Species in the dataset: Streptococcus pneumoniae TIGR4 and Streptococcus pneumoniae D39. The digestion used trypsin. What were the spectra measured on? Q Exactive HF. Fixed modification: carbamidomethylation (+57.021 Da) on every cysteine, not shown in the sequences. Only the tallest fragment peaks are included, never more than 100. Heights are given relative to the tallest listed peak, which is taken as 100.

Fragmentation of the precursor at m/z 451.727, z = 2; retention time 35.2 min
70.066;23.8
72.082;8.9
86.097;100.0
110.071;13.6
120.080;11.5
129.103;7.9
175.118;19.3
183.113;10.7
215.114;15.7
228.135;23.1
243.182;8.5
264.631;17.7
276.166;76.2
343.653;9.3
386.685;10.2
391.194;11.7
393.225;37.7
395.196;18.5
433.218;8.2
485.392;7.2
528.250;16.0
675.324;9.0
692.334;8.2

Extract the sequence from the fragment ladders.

The precursor at m/z 451.727, charge 2+, has a neutral mass of 901.439 Da.

Starting from water plus a proton (19.018), the y series reads from the C-terminus:
y1 175.118: +156.100 = R
y2 276.166: +101.048 = T
y3 391.194: +115.028 = D
y4 528.250: +137.056 = H
y5 675.324: +147.074 = F
Difference between MH+ and the last y ion: 227.12 = tentatively A + R, or L/I + N, or Q + V, order unknown

These steps get as far as [227.12]FHDTR, leaving the gaps open.

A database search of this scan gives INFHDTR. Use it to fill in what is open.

IN accounts for the 227.12 gap (calc. 227.127).
The peptide's calculated mass is 901.441 Da.

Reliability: high
Marked peaks: 86.10 -> imm L/I, 110.07 -> imm H, 120.08 -> imm F, 175.12 -> y1+, 228.14 -> b2+, 264.63 -> y4++, 276.17 -> y2+, 391.19 -> y3+, 528.25 -> y4+, 675.32 -> y5+